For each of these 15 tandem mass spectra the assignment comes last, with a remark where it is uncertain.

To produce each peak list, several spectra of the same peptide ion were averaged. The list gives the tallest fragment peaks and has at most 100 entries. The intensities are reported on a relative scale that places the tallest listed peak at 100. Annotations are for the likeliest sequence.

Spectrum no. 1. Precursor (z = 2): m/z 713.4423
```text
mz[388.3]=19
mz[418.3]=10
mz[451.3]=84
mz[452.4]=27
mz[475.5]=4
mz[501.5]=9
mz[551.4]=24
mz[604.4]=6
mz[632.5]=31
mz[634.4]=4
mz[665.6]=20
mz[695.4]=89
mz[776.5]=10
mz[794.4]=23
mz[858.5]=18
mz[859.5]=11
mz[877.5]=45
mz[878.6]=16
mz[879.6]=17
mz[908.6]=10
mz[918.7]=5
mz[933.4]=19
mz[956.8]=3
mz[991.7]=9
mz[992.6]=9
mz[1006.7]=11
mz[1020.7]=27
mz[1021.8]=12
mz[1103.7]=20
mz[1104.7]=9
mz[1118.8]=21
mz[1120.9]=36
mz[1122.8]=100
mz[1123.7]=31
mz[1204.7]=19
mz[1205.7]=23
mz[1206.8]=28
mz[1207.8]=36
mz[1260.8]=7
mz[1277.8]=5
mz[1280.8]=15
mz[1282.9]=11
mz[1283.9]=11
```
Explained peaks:
451.3 y1
452.4 y1 iso1
501.5 b2-H2O
604.4 a3
632.5 b3
665.6 y3
776.5 y4-H2O
794.4 y4
858.5 b5-H2O
859.5 b5-H2O iso1
1020.7 y6
1021.8 y6 iso1
Rank 1: [iTRAQ8plex]-TLLEDVK[iTRAQ8plex] - 90%
Formula: C50[13C]14H112N14[15N]2O19
Protein's organism: Arabidopsis thaliana

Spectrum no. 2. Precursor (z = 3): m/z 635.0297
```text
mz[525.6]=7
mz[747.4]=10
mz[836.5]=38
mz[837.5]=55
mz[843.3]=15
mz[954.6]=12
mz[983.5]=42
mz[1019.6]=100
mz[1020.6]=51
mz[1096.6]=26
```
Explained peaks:
837.5 y5
Rank 1: [iTRAQ8plex]-VIDPHTVDVDGK[iTRAQ8plex] - 60%

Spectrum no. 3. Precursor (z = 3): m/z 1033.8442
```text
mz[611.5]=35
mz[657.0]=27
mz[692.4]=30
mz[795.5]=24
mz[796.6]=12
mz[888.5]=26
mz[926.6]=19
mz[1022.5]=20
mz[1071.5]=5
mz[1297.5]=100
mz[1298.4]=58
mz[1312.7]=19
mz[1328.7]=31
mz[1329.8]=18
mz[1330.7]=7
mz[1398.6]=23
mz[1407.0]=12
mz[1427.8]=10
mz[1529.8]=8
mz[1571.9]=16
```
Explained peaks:
611.5 y5
657.0 b9²⁺
692.4 b4
795.5 y7
796.6 y7 iso1
888.5 b6
926.6 y8
1297.5 y23²⁺
1312.7 b9
1328.7 y12
1329.8 y12 iso1
1407.0 b23²⁺
1427.8 y13
1571.9 b11
Rank 1: [iTRAQ8plex]-SN[Deamidated]GQPVYNFC[Carbamidomethyl]VTVDDATMAISHVIR - 75%; or [iTRAQ8plex]-SNGQ[Deamidated]PVYNFC[Carbamidomethyl]VTVDDATMAISHVIR - 10%
The site of the modification is ambiguous.
Protein's organism: Arabidopsis thaliana

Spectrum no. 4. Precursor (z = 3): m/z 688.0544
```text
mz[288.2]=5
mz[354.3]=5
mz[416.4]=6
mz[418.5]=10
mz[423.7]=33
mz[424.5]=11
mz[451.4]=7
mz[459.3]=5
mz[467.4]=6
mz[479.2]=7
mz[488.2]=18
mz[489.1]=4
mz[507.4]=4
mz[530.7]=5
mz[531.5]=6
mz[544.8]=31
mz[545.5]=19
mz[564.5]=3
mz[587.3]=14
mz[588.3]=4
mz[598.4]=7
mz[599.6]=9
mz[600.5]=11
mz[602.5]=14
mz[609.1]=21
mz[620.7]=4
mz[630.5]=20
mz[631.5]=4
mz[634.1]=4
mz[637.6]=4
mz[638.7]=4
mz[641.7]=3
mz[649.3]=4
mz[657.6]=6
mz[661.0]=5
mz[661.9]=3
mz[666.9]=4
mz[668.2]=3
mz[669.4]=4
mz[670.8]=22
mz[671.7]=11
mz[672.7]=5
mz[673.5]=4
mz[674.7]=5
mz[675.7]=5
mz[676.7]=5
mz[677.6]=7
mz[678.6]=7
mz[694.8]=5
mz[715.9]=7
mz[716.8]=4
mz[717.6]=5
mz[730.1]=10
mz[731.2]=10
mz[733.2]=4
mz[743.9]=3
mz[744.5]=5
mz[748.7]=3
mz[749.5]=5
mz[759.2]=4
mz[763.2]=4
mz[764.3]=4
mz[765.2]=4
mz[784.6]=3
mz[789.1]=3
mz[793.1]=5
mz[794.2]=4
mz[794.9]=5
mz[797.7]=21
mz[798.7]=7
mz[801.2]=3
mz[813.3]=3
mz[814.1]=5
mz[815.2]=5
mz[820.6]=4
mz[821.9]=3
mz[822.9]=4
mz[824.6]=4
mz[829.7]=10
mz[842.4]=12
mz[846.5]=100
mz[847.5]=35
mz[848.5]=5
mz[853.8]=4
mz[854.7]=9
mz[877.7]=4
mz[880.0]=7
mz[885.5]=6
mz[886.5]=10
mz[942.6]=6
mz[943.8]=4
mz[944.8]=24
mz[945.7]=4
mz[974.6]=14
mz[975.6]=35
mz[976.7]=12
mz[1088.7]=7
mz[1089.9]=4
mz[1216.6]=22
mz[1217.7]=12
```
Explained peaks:
288.2 y2
416.4 y3
418.5 b1
423.7 y7²⁺
488.2 y8²⁺
531.5 b2
545.5 y4
602.5 y5 or a3
609.1 y10²⁺ or b8²⁺
630.5 b3
631.5 b3 iso1
717.6 b4
731.2 b10²⁺
749.5 y6
846.5 y7 or b5
944.8 b14²⁺
974.6 y8
975.6 b6
976.7 b6 iso1
1088.7 b7
1089.9 b7 iso1
1216.6 y10 or b8
Rank 1: [iTRAQ8plex]-LLVSEELQPFGEQLR - 99%
Formula: C86[13C]7H152N23[15N]O28
Protein's organism: Arabidopsis thaliana

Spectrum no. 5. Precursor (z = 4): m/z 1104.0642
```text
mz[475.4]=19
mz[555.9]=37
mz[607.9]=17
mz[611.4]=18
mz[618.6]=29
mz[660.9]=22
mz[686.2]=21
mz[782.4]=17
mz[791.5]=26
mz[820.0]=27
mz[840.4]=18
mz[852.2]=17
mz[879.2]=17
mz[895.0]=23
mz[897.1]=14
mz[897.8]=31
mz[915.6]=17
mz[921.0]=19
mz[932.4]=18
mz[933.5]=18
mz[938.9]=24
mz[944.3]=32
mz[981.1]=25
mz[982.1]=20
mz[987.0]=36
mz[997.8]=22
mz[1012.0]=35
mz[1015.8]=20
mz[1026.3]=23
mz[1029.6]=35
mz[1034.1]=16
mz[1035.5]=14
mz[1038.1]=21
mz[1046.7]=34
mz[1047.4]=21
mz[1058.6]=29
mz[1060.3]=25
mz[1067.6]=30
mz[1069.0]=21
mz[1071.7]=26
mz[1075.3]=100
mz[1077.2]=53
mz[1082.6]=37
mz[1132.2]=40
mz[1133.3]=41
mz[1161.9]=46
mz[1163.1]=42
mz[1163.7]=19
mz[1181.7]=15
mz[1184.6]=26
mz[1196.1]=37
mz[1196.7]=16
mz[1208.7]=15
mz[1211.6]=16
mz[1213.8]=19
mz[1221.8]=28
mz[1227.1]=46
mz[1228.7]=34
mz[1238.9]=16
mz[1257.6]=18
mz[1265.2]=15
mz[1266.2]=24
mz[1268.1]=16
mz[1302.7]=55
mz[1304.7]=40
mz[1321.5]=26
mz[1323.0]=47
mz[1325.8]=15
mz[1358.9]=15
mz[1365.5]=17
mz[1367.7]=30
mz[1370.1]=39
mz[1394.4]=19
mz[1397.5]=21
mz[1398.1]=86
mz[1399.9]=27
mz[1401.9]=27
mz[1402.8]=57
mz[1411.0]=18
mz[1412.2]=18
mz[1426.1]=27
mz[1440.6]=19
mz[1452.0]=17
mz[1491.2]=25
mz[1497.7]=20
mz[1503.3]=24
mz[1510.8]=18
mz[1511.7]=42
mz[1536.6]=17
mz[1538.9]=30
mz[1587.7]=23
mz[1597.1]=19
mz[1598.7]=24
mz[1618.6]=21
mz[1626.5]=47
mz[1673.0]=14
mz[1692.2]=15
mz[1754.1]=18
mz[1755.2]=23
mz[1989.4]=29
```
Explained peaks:
555.9 b8²⁺
611.4 y2
782.4 y4
840.4 b14²⁺
897.1 b15²⁺
981.1 y14²⁺
1012.0 b17²⁺
1046.7 y15²⁺
1058.6 y6-H2O
1067.6 b18-H2O²⁺
1075.3 y16²⁺
1133.3 b19²⁺
1161.9 b20²⁺
1163.7 y7
1196.1 y18²⁺
1227.1 b21²⁺
1367.7 y21²⁺
1398.1 b24²⁺
1511.7 b26²⁺
Rank 1: [iTRAQ8plex]-ANLHDLAALTGAQVITEELGMNLDNIDLSM[Oxidation]FGNC[Carbamidomethyl]K[iTRAQ8plex] - 90%
Formula: C175[13C]14H310N50[15N]2O62S3
Protein's organism: Arabidopsis thaliana

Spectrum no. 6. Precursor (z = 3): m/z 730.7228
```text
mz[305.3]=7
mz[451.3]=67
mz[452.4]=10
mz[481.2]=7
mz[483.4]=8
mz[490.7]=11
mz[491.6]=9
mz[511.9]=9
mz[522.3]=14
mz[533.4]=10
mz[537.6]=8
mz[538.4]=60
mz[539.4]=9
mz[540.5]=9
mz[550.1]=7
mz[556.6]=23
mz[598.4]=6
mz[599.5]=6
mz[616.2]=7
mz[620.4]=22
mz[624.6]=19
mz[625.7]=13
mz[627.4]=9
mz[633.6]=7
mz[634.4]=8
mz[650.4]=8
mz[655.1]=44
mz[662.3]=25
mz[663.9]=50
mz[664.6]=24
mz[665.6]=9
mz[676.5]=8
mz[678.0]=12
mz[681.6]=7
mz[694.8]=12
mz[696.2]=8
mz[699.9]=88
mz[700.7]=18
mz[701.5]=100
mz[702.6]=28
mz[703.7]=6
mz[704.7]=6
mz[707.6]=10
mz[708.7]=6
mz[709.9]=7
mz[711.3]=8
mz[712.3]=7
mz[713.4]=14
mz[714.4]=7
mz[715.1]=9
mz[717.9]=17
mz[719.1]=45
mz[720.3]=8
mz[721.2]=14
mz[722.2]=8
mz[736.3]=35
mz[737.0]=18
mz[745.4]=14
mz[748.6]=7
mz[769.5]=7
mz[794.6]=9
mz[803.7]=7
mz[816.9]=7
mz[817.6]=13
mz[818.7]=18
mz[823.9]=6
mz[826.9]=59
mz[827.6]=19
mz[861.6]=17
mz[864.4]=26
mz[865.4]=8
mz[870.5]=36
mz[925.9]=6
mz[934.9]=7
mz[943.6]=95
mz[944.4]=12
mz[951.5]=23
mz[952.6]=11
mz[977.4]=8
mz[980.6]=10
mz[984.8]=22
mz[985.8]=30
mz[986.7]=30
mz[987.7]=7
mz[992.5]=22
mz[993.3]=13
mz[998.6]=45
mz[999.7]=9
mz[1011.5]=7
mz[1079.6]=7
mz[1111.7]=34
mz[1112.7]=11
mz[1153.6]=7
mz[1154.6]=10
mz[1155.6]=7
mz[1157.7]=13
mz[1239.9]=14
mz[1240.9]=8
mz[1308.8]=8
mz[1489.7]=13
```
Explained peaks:
451.3 y1
452.4 y1 iso1
533.4 b2
538.4 y2
539.4 y2 iso1
540.5 y6²⁺
556.6 b8²⁺
620.4 b9²⁺
634.4 b3
655.1 b10-H2O²⁺
663.9 b10²⁺
701.5 y3
702.6 y3 iso1
736.3 b11-H2O²⁺
745.4 b11²⁺
826.9 b12²⁺
861.6 b13-H2O²⁺
870.5 b13²⁺
951.5 y5
952.6 y5 iso1
998.6 b7
999.7 b7 iso1
1079.6 y6
1111.7 b8
1112.7 b8 iso1
1489.7 b11
Rank 1: [iTRAQ8plex]-DITGGSYIQSYYSK[iTRAQ8plex] - 99%
Formula: C85[13C]14H152N22[15N]2O31
Protein's organism: Arabidopsis thaliana

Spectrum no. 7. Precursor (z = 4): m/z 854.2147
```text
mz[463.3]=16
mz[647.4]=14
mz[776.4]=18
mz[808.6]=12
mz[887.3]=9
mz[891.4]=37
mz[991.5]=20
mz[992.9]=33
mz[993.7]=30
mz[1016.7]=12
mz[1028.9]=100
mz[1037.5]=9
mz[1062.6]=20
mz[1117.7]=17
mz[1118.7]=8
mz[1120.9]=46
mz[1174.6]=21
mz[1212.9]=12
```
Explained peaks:
463.3 y4
647.4 y6
776.4 y7
808.6 b11²⁺
891.4 y8
992.9 b16²⁺
1016.7 b6
1028.9 b17²⁺
1117.7 b7
1118.7 b7 iso1
1120.9 b19²⁺
1174.6 y11
1212.9 b21²⁺
Rank 1: [iTRAQ8plex]-DQLLELTPHTYVGAAAALALAVDEALHLGH - 90%
Formula: C147[13C]7H245N40[15N]O46

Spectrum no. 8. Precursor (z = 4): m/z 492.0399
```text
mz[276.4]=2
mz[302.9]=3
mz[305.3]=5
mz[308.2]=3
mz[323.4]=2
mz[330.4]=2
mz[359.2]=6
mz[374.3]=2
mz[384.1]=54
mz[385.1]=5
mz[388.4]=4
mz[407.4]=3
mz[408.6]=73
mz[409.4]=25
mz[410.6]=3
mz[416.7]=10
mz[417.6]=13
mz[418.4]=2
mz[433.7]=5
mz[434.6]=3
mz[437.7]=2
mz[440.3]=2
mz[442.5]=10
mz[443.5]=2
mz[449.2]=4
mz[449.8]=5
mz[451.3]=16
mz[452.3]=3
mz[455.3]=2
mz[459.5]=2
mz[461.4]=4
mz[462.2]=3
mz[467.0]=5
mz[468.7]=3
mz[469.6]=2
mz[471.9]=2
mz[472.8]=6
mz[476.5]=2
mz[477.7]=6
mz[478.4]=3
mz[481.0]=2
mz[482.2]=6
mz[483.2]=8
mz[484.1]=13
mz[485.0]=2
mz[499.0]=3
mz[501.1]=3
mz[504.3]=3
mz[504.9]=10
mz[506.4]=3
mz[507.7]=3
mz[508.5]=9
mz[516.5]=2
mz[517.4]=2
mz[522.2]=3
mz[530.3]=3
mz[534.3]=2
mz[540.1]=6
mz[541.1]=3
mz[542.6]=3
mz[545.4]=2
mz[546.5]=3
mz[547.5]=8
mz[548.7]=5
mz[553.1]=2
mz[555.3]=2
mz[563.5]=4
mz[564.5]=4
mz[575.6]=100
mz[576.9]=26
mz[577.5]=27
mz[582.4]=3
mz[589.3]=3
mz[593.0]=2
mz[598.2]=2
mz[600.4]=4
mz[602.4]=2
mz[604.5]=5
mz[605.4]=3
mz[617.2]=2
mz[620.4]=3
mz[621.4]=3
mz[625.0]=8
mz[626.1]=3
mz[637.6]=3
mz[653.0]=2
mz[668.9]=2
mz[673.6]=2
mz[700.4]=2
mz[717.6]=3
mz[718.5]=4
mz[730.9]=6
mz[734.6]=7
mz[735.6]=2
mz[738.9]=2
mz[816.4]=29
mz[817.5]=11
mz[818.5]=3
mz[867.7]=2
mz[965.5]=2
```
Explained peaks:
408.6 y8²⁺
575.6 b4²⁺
604.5 b2
717.6 b3
816.4 y8
817.5 y8 iso1
Rank 1: [iTRAQ8plex]-WLLK[iTRAQ8plex]PVGDGDTR - 90%
Formula: C75[13C]14H145N23[15N]2O24

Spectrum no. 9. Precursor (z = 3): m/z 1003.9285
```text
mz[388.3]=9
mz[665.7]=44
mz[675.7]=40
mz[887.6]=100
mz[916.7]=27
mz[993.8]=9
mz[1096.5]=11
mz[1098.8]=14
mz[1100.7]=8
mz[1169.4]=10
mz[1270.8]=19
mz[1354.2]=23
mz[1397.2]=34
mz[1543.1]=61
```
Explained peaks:
665.7 b9²⁺
916.7 b6
1098.8 y8
Rank 1: [iTRAQ8plex]-TPTQIALNWLVAQGNVIPIPGAK[iTRAQ8plex] - 60%

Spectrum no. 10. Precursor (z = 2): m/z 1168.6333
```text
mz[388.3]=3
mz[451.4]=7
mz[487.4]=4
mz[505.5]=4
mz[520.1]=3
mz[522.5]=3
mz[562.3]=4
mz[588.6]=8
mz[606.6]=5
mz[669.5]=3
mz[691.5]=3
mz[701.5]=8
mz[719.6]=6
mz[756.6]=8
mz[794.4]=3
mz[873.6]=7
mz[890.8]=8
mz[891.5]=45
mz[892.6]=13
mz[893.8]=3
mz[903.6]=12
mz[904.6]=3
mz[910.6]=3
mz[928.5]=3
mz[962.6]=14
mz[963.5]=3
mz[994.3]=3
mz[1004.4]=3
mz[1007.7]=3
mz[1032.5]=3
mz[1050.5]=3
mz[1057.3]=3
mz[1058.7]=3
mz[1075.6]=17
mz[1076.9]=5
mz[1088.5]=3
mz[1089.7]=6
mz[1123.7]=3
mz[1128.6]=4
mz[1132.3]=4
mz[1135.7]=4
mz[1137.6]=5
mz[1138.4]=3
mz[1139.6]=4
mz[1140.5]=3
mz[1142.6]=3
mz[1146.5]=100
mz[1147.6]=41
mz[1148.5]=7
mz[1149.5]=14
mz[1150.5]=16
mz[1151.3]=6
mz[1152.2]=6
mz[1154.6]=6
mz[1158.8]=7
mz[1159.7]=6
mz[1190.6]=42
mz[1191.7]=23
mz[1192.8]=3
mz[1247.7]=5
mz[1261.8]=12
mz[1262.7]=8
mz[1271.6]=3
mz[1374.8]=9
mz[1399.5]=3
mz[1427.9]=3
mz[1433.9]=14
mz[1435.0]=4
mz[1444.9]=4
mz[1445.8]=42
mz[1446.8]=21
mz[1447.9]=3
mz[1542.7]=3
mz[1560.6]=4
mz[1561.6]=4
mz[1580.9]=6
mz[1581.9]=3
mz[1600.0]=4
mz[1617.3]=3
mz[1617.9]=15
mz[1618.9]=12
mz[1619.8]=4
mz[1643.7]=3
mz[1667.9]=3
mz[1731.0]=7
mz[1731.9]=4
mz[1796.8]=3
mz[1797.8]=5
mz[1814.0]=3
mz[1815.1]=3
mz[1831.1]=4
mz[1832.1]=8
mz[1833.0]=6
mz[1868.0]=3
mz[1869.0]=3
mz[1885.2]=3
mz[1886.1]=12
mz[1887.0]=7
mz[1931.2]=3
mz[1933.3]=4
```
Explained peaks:
451.4 y1
487.4 b2-H2O
522.5 y2
588.6 b3-H2O
606.6 b3
669.5 y3
691.5 a4
701.5 b4-H2O
719.6 b4
756.6 y4
873.6 b6-H2O
891.5 b6
892.6 b6 iso1
903.6 y5
904.6 y5 iso1
962.6 b7
963.5 b7 iso1
1032.5 y6
1075.6 b8
1089.7 y7
1128.6 y8-H2O
1146.5 y8
1147.6 y8 iso1
1190.6 b9
1191.7 b9 iso1
1247.7 b10
1261.8 y9
1262.7 y9 iso1
1374.8 y10
1427.9 y11-H2O
1433.9 b12
1435.0 b12 iso1
1445.8 y11
1446.8 y11 iso1
1580.9 b13
1581.9 b13 iso1
1617.9 y13
1618.9 y13 iso1
1667.9 b14
1731.0 y14
1731.9 y14 iso1
1796.8 b15-H2O
1814.0 y15-H2O
1832.1 y15
1833.0 y15 iso1
1868.0 b16-H2O
1869.0 b16-H2O iso1
1886.1 b16
1887.0 b16 iso1
1931.2 y16
Rank 1: [iTRAQ8plex]-TVTIGDAIDGGEFSFAK[iTRAQ8plex] - 99%
Formula: C91[13C]14H166N24[15N]2O33

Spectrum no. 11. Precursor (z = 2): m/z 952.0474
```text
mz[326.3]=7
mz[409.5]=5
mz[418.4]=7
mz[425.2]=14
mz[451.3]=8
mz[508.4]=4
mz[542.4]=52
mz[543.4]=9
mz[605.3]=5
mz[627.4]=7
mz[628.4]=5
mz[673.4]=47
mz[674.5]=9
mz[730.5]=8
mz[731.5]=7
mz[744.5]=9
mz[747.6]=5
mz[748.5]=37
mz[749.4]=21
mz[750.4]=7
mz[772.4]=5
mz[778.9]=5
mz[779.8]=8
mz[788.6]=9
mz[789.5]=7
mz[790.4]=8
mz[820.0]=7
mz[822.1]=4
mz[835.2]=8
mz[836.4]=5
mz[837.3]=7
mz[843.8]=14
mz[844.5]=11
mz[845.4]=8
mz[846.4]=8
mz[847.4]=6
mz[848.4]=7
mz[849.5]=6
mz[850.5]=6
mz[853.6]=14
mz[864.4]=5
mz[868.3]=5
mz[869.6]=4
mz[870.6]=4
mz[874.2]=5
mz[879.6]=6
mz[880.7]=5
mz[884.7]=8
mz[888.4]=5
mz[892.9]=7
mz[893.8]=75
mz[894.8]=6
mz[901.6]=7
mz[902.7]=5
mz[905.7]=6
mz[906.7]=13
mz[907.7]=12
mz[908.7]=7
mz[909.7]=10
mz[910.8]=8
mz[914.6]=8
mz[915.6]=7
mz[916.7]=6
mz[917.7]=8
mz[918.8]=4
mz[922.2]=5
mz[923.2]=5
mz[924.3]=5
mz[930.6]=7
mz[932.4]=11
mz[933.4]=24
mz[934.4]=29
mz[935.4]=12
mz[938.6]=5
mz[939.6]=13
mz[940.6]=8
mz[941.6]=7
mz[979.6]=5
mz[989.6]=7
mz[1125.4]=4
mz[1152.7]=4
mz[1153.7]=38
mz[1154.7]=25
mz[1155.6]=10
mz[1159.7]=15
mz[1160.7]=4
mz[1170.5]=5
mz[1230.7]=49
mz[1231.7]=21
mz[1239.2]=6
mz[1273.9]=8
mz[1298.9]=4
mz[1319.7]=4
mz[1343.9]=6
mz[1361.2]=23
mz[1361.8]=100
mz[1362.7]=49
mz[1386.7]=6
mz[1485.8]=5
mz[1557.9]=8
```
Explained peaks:
418.4 b1
542.4 y5
543.4 y5 iso1
673.4 y6
674.5 y6 iso1
744.5 y7
788.6 b5
914.6 y9
989.6 b8
1159.7 b10
1160.7 b10 iso1
1230.7 b11
1231.7 b11 iso1
1343.9 b12-H2O
1361.8 b12
1362.7 b12 iso1
1386.7 y15
1485.8 y16
1557.9 b14
Rank 1: [iTRAQ8plex]-LVTGLGGSGLAMPVEVV - 98%
Formula: C78[13C]7H147N20[15N]O25S
Protein's organism: Arabidopsis thaliana

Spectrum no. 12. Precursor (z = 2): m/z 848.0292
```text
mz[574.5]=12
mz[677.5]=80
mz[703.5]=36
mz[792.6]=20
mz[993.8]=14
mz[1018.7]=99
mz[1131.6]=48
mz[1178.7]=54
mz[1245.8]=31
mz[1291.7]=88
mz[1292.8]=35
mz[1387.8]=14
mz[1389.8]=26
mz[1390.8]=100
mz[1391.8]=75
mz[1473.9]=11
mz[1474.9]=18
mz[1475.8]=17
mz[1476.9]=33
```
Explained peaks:
574.5 b3
677.5 y3
703.5 b4
792.6 y4
1018.7 b7
1131.6 b8
1178.7 y8
1291.7 y9
1292.8 y9 iso1
Rank 1: [iTRAQ8plex]-VLGESLDLIK[iTRAQ8plex] - 99%
Formula: C63[13C]14H135N17[15N]2O22
Protein's organism: Arabidopsis thaliana

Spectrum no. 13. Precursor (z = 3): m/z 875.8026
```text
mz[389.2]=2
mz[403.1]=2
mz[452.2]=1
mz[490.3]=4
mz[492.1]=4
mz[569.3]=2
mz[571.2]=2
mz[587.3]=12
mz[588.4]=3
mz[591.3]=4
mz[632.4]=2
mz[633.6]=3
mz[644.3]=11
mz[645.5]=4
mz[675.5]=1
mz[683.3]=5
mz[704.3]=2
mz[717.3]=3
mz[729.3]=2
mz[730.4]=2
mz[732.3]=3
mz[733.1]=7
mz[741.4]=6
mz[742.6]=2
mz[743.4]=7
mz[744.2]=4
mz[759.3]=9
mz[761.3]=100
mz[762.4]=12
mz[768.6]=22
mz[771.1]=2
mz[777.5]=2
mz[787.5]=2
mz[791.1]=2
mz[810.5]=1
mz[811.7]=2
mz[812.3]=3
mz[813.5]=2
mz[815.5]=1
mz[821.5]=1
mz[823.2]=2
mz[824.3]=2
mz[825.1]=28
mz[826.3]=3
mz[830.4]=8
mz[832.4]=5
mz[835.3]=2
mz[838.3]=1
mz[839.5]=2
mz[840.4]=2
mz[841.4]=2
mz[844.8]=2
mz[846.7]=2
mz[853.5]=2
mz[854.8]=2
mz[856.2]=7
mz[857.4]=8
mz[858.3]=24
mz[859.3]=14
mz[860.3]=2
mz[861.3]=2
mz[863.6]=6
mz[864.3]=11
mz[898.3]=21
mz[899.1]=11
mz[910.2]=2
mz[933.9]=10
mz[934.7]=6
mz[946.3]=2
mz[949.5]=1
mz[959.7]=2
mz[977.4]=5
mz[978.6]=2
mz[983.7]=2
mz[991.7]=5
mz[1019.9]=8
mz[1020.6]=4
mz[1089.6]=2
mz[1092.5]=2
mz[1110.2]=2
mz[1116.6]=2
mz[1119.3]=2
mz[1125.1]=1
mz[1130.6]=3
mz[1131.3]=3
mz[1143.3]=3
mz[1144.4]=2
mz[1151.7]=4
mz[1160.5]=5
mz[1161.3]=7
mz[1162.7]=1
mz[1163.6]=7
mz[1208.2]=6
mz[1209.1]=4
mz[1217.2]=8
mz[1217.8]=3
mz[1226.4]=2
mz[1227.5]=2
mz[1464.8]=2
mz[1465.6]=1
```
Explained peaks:
389.2 y3
490.3 y4
587.3 y5
588.4 y5 iso1
644.3 y6
645.5 y6 iso1
759.3 y7
768.6 b12²⁺
812.3 y8-H2O
813.5 y8-H2O iso1
825.1 b13²⁺
830.4 y8
898.3 b14²⁺
933.9 b15²⁺
977.4 y9
1019.9 b17²⁺
1464.8 b11
Rank 1: [iTRAQ8plex]-M[Oxidation]PDVAM[Oxidation]TLAVVALFADGPTTIR - 90%
Formula: C109[13C]7H193N28[15N]O35S2
Protein's organism: Arabidopsis thaliana

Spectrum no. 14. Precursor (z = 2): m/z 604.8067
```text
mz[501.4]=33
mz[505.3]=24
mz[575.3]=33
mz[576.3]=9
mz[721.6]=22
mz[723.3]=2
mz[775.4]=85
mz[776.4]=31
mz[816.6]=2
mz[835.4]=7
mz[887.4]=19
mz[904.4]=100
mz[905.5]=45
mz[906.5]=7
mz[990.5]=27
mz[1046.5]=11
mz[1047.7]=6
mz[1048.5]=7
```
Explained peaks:
505.3 b2
575.3 y5
576.3 y5 iso1
775.4 y7
776.4 y7 iso1
816.6 b5-H2O
Rank 1: [iTRAQ8plex]-EAEEAEAR - 90%
Formula: C42[13C]7H81N14[15N]O20
Protein's organism: Arabidopsis thaliana

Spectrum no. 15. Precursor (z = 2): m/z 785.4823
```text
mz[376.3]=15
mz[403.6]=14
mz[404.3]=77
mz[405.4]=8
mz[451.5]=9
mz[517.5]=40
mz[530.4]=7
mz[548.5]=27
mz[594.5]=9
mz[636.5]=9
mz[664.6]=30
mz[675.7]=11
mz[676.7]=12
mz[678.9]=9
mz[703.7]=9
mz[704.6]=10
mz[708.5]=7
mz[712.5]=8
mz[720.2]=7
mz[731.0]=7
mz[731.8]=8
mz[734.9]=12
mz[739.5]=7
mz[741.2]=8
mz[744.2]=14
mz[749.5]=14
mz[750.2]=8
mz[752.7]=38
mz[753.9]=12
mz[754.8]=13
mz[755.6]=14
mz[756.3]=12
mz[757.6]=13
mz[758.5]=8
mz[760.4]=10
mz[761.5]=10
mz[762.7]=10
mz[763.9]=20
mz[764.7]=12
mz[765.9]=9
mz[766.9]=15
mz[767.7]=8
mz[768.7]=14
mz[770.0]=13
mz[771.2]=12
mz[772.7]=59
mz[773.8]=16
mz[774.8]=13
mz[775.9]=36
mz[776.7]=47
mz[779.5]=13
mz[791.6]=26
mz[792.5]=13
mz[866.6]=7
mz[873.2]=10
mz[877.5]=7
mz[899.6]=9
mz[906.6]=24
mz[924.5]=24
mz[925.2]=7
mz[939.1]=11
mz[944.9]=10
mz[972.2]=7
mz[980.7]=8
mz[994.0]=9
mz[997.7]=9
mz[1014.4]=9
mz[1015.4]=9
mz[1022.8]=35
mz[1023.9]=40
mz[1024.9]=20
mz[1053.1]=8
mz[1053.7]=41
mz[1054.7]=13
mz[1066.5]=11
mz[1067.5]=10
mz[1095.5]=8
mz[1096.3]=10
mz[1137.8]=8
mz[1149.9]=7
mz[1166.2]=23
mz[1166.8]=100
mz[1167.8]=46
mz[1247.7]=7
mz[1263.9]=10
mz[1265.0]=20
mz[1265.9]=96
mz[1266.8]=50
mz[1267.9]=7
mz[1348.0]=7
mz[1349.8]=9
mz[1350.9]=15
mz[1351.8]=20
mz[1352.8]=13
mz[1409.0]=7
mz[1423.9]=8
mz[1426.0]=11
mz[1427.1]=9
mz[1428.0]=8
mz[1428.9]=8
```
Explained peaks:
376.3 a1
404.3 b1
405.4 b1 iso1
451.5 y1
517.5 b2
530.4 y2-H2O
548.5 y2
636.5 a3
664.6 b3
704.6 y3
776.7 p-H2O²⁺
779.5 b4
791.6 y4
792.5 y4 iso1
866.6 b5
906.6 y5
1022.8 b6
1053.7 y6
1054.7 y6 iso1
1149.9 y7-NH3
1166.8 y7
1167.8 y7 iso1
Rank 1: [iTRAQ8plex]-VLFDSRPK[iTRAQ8plex] - 99%
Formula: C58[13C]14H120N18[15N]2O18
Protein's organism: Arabidopsis thaliana

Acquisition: Sample source (organism): Arabidopsis thaliana. Fragmented using CID. Fragments were measured at unit resolution, so match them within 0.5 m/z.